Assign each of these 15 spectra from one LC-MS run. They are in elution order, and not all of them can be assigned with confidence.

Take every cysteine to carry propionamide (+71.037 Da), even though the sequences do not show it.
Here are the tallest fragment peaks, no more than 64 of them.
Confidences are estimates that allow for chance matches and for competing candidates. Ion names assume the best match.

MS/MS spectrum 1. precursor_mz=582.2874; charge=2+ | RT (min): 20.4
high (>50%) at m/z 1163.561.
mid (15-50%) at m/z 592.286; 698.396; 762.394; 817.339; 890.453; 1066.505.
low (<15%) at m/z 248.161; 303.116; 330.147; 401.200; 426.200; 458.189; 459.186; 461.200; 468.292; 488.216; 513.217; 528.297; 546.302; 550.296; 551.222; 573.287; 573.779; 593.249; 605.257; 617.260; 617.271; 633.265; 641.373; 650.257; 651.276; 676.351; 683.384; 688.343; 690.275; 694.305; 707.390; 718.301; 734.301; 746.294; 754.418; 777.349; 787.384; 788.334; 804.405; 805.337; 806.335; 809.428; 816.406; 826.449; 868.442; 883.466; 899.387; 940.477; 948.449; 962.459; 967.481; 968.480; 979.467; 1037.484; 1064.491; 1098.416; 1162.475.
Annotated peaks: y5 592.286 | y7 +GI 762.394 | y8 +Q 890.453 | y9 +C 1064.491 | y6-CH4SO 641.373 | y6-NH3 688.343 | y7-CH4SO 698.396 | y8-CH4SO 826.449 | precursor-H2O²⁺ 573.287 | precursor-NH3²⁺ 573.779 | precursor 1163.561
Match: VCQGIGM(+15.99)VNR (0.90)
Mods: oxidation on M7; Error: +1.3 ppm; Organism: Homo sapiens; Observed mass: 1162.560 Da; Order not shown by the fragments: G4-I5, G6-R10

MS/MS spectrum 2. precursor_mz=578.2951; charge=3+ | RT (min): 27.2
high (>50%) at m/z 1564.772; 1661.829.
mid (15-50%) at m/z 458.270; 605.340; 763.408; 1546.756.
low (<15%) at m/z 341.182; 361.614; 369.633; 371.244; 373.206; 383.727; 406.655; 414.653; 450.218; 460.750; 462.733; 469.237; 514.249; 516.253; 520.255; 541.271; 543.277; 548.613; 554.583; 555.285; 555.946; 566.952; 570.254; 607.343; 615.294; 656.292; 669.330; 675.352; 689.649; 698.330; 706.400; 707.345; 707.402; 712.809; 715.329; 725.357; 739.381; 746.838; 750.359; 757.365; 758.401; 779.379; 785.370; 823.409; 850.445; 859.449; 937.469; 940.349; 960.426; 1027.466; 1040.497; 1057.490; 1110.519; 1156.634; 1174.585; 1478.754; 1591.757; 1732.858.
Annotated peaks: y3 +PVR 371.244 | y4 +S 458.270 | y5 +F 605.340 | y6 +T 706.400 | y7 +G 763.408 | y8 +S 850.445 | y9 +S 937.469 | y9²⁺ 469.237 | y14²⁺ 739.381 | y15 +S 1564.772 | y16 +P 1661.829 | b5 541.271 | b11 1027.466 | b11²⁺ 514.249 | y7-H2O²⁺ 373.206 | y12-H2O 1174.585 | y15-H2O 1546.756 | b8-NH3 779.379 | b12-H2O 1110.519 | precursor 1732.858
Match: APSERPGTSSGTFSPVR (0.99)
Mods: none; Error: +5.5 ppm; Organism: Homo sapiens; Observed mass: 1731.863 Da; Order not shown by the fragments: E4-R5, P6-T8, P15-R17

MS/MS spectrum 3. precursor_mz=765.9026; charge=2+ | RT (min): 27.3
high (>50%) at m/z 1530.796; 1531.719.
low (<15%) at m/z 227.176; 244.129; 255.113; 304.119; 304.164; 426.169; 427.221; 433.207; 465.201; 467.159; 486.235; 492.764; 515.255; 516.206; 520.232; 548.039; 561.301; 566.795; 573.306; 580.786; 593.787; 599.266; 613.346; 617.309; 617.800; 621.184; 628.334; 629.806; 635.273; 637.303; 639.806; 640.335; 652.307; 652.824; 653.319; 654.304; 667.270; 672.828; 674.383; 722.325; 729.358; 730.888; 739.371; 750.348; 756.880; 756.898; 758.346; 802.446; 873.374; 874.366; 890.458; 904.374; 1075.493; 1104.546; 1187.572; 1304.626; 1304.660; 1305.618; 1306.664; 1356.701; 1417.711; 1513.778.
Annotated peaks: y2 +ER 304.164 | y3 +E 433.207 | y4 +K 561.301 | y5 +L 674.383 | y6 +Q 802.446 | y8 +CQ 1104.546 | y9²⁺ +E 617.309 | y10 +A 1304.626 | y10²⁺ 652.824 | y11 +I 1417.711 | b2 +LI 227.176 | b6 729.358 | b11 1356.701 | precursor-H2O²⁺ 756.898 | precursor 1530.796
Match: LIAECQQLKEER (0.99)
Mods: only the fixed ones; Error: +2.3 ppm; Organism: Homo sapiens; Observed mass: 1529.791 Da; Order not shown by the fragments: C5-Q6

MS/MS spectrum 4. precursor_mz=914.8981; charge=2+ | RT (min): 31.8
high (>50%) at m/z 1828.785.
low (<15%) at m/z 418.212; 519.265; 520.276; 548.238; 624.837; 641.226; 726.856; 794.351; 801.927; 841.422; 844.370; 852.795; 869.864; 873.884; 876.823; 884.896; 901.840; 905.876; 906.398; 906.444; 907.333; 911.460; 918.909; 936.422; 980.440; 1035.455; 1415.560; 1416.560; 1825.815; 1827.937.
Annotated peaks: y3 +PCK 418.212 | y4 +T 519.265 | y6 +TC 794.351 | y7 +W 980.440 | y10 +SCC 1415.560 | b8 1035.455 | precursor-H2O²⁺ 905.876 | precursor-NH3²⁺ 906.398 | precursor 1828.785 | y10+i 1416.560
Match: KGEVSCCWTCTPCK (0.90)
Mods: only the fixed ones; Error: +2.2 ppm; Organism: Homo sapiens; Observed mass: 1827.782 Da; Order not shown by the fragments: K1-V4, S5-C7, T9-C10, P12-K14

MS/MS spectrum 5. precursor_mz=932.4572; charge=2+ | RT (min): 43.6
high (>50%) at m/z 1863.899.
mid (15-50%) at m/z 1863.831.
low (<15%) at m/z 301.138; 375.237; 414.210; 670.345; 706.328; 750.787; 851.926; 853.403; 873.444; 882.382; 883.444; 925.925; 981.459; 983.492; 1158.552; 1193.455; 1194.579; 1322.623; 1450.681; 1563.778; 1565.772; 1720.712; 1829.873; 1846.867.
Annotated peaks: y3 +TVR 375.237 | y6 +SED 706.328 | y7 +F 853.403 | y8 +Q 981.459 | y10 +NV 1194.579 | y11 +Q 1322.623 | y12 +Q 1450.681 | y13 +L 1563.778 | b3 +YHL 414.210 | b7 883.444 | b9 +QF 1158.552 | precursor 1863.899
Match: YHLQQNVQFSEDTVR (0.90)
Mods: none; Error: +4.7 ppm; Organism: Homo sapiens; Observed mass: 1862.900 Da; Order not shown by the fragments: Y1-H2, N6-V7, S10-D12, T13-R15

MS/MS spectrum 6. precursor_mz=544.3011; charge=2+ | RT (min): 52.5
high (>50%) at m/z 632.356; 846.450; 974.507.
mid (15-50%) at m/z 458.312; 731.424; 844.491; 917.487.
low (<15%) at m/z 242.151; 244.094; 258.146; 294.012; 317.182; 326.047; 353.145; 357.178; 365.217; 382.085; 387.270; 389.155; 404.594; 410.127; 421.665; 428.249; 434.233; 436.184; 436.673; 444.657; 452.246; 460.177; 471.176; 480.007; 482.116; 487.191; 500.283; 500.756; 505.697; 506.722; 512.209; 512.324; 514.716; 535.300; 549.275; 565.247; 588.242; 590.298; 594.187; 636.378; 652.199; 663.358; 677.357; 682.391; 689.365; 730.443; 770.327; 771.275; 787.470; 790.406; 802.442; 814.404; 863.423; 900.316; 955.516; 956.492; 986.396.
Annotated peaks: y3 +VLR 387.270 | y4 +A 458.312 | y5 +C 632.356 | y6 +V 731.424 | y7 +D 846.450 | y8 +A 917.487 | y9 +G 974.507 | b3 +LGA 242.151 | b4 +D 357.178 | y9-H2O 956.492 | precursor-H2O²⁺ 535.300 | int GAD 244.094
Match: LGADVCAVLR (0.99)
Mods: only the fixed ones; Error: +1.9 ppm; Organism: Homo sapiens; Observed mass: 1086.588 Da; Order not shown by the fragments: V8-R10

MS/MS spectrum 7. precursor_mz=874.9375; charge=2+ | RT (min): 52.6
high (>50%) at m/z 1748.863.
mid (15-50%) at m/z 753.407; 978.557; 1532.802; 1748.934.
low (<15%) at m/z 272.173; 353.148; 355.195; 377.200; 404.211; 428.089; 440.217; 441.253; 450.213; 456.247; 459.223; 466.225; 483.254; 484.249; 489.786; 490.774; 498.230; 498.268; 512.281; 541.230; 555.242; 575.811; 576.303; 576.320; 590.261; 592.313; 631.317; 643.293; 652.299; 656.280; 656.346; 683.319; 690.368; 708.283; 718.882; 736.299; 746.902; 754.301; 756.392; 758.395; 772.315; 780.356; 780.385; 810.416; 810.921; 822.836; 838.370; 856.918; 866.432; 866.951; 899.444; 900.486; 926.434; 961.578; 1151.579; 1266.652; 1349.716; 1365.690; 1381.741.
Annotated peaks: y2 +PR 272.173 | y5 +PCL 656.346 | y6 +P 753.407 | y8 +PK 978.557 | y8²⁺ 489.786 | y10²⁺ +GD 575.811 | y14 1532.802 | y15²⁺ +S 810.416 | b5 484.249 | b7 +DG 656.280 | y14-NH3²⁺ 758.395 | b4-H2O 353.148 | b5-H2O 466.225 | a5 456.247 | precursor-NH3²⁺ 866.432 | precursor 1748.863 | int PGIDG 440.217 | int PGIDGD 555.242 | y15²⁺+i 810.921
Match: (+42.01)-SSPGIDGDPKPPCLPR (0.99)
Mods: acetylation on the N-terminus; Error: +2.4 ppm; Organism: Homo sapiens; Observed mass: 1747.860 Da; Order not shown by the fragments: P3-I5, P9-K10, P12-L14, P15-R16

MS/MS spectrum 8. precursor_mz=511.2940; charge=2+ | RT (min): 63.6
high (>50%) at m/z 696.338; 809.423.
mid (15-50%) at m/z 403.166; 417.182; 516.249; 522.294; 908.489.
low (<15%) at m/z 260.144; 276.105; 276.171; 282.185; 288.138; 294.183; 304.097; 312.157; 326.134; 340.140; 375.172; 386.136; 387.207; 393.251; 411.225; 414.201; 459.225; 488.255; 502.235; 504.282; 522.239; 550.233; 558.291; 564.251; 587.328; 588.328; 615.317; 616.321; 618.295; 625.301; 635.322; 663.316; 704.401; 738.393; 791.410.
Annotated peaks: y2 +FK 294.183 | y3 +V 393.251 | y4 +E 522.294 | y5 +C 696.338 | y6 +L 809.423 | y7 +V 908.489 | y2-H2O 276.171 | y4-H2O 504.282 | y6-H2O 791.410 | int LC-CO 260.144 | int LC 288.138 | int CE 304.097 | int VLC 387.207 | int CEV 403.166 | int LCE 417.182 | int VLCE 516.249 | int CEVF 550.233
Match: LVLCEVFK (0.99)
Mods: only the fixed ones; Error: +5.5 ppm; Organism: Homo sapiens; Observed mass: 1020.573 Da; Order not shown by the fragments: F7-K8

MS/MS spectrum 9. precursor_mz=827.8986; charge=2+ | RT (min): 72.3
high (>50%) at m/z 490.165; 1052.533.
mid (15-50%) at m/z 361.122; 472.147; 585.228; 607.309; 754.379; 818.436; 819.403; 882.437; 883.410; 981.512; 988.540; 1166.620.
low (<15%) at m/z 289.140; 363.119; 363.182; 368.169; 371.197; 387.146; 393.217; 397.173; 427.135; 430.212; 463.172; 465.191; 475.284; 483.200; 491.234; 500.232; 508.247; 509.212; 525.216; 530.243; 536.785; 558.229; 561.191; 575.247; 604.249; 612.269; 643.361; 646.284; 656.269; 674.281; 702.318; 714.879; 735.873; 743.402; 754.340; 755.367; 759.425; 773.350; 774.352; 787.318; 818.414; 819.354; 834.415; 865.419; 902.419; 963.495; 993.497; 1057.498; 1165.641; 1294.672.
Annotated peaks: y3 +M(+15.99)VK 393.217 | y4 +D 508.247 | y5 +V 607.309 | y6 +F 754.379 | y7 +Q 882.437 | y8 +V 981.512 | y9 +A 1052.533 | y10 +I 1165.641 | y11 +E 1294.672 | b3 +CGE 361.122 | b4 +E 490.165 | b6 +IA 674.281 | b7 +V 773.350 | y7-CH4SO 818.436 | y7-NH3 865.419 | y8-H2O 963.495 | b4-H2O 472.147 | b5-H2O 585.228 | b6-H2O 656.269 | b8-H2O 883.410 | a6 646.284
Match: CGEEIAVQFVDM(+15.99)VK (0.99)
Mods: oxidation on M12; Error: +5.1 ppm; Organism: Homo sapiens; Observed mass: 1653.783 Da; Order not shown by the fragments: C1-E3, M12-K14

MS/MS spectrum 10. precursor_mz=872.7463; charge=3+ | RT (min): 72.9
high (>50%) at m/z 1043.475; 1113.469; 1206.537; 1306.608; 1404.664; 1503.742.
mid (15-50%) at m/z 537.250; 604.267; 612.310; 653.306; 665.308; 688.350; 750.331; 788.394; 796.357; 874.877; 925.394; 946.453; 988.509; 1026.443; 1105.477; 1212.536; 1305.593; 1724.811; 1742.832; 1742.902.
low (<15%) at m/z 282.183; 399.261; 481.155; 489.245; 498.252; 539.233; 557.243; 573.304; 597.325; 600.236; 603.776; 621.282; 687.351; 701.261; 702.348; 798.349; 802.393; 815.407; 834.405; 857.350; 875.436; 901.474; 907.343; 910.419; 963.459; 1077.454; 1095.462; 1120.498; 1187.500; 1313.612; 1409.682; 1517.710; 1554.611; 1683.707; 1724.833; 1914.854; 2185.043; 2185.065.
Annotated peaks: y5 537.250 | y6 +Q 665.308 | y7 +M 796.357 | y8 +E 925.394 | y9 +T 1026.443 | y10 +S 1113.469 | y10²⁺ 557.243 | y11 +V 1212.536 | y17 1914.854 | b4 399.261 | b5 +C 573.304 | b6 +E 702.348 | b9 +PED 1043.475 | b10 +Y 1206.537 | b11 +V 1305.593 | b12 +V 1404.664 | b13 +V 1503.742 | y10-H2O 1095.462 | b3-H2O 282.183 | b8-H2O 910.419
Match: VTVVCEPEDYVVVSTEMQSSESK (0.99)
Mods: only the fixed ones; Error: +7.2 ppm; Organism: Homo sapiens; Observed mass: 2615.217 Da; Order not shown by the fragments: V1-V4, P7-D9, S19-K23

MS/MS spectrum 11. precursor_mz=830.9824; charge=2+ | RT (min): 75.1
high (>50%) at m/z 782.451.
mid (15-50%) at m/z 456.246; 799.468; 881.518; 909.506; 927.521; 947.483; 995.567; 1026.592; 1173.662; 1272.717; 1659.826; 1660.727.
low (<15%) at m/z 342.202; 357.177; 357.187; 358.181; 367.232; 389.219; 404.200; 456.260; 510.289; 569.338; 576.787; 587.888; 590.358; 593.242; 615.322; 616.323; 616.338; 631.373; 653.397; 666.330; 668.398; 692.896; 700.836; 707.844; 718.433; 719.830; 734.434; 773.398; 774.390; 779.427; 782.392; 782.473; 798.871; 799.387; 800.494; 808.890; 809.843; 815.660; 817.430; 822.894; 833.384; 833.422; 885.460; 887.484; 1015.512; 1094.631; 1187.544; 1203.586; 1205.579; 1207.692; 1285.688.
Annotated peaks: y6 631.373 | y8 +PA 799.468 | y9 +Q 927.521 | y10 +V 1026.592 | y11 +F 1173.662 | y12 +V 1272.717 | b3 +FLQ 389.219 | b6 +VFV 734.434 | y8-NH3 782.451 | y9-H2O 909.506
Match: FLQVFVQPANVAVTK (0.90)
Mods: none; Error: +9.3 ppm; Organism: Homo sapiens; Observed mass: 1659.950 Da; Order not shown by the fragments: F1-Q3, P8-A9, N10-K15

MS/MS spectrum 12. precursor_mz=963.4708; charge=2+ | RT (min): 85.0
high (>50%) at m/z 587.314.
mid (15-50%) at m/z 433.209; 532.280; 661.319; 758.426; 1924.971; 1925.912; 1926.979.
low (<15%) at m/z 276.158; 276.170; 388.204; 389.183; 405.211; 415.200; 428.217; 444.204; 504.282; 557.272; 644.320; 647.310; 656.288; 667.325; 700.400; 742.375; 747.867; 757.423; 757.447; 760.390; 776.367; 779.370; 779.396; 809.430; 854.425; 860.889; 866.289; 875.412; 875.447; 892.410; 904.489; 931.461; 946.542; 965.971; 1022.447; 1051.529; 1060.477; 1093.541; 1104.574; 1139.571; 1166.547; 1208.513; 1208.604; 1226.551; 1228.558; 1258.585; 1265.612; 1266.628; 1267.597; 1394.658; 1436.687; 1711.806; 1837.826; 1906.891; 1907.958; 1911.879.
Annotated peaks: y2 +TR 276.170 | y5 +PVD 587.314 | y6 +L 700.400 | y7 +G 757.423 | y8 +F 904.489 | y9 +M(+15.99) 1051.529 | y10 +D 1166.547 | y11 +V 1265.612 | y12 +E 1394.658 | b8 875.447 | b13 1436.687
Match: VGIYVEVDM(+15.99)FGLPVDTR (0.90)
Mods: oxidation on M9; Error: -17.3 ppm; Organism: Homo sapiens; Observed mass: 1924.927 Da; Order not shown by the fragments: V1-V5, V14-D15, T16-R17

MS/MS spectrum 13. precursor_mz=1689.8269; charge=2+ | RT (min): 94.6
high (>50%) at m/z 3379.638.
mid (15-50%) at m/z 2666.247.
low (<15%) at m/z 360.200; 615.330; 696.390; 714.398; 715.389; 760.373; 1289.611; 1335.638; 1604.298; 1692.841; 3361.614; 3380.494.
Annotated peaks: y3 +NAR 360.200 | y7 760.373 | y12 1289.611 | b6 615.330 | b7 +V 714.398 | b7-H2O 696.390
Match: ATLTDLVPGTEYGVGISAVMNSQQSVPATMNAR (0.60)
Observed mass: 3377.639 Da

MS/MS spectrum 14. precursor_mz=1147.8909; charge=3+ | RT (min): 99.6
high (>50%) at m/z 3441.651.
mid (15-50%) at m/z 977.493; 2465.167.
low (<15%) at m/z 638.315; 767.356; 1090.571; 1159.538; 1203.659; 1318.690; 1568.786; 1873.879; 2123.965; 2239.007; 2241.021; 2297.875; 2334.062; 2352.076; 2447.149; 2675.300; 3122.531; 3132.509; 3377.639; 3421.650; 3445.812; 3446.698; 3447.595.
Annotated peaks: y5 638.315 | y6 +E 767.356 | y8 +PI 977.493 | y9 +L 1090.571 | y10 +L 1203.659 | y11 +D 1318.690 | y13 +SY 1568.786 | y27 3122.531 | b17 1873.879 | b19 +SY 2123.965 | b20 +D 2239.007 | b21 +L 2352.076 | b22 +L 2465.167 | b24 +PI 2675.300 | b28 3132.509 | b21-H2O 2334.062 | b22-H2O 2447.149 | precursor 3441.651
Match: GFDPSSPVLHELTFQAM(+15.99)SYDLLPIENDVYK (0.90)
Mods: oxidation on M17; Error: +0.7 ppm; Organism: Homo sapiens; Observed mass: 3440.651 Da; Order not shown by the fragments: G1-D3, P4-M17, S18-Y19, P23-I24, N26-V28, Y29-K30

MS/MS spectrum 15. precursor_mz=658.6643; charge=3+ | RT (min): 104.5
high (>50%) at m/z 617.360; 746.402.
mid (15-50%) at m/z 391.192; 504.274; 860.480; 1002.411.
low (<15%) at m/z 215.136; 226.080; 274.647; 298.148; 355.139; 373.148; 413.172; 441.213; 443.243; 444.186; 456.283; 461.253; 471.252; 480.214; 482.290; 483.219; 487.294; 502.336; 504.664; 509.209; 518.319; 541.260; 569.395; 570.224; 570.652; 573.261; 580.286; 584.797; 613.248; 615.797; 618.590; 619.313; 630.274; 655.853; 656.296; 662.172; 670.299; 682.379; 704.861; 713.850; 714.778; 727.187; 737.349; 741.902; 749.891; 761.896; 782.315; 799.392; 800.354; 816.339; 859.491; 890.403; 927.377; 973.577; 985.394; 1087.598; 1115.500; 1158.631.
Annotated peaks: y3 +DTR 391.192 | y4 +L 504.274 | y5 +L 617.360 | y6 +E 746.402 | y7 +L 859.491 | y9 +DL 1087.598 | y10 +A 1158.631 | b6 630.274 | b7 +W 816.339 | b9 +AD 1002.411 | b10 +L 1115.500 | b4-NH3 413.172 | b6-NH3 613.248 | b9-NH3 985.394 | int WAD 373.148 | int AWAD 444.186
Match: DSLNEAWADLLELLDTR (0.99)
Mods: none; Error: -1.6 ppm; Organism: Homo sapiens; Observed mass: 1972.971 Da; Order not shown by the fragments: D1-A6, D15-R17

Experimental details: Source species: Homo sapiens. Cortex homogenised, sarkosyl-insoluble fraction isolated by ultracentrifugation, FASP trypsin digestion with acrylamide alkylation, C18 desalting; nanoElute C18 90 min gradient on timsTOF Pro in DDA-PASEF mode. Sample details: material: cerebral cortex; clinical group: chronic traumatic encephalopathy; extract: sarkosyl-insoluble fraction. enzyme=trypsin. Tandem mass spectra were obtained on timsTOF Pro.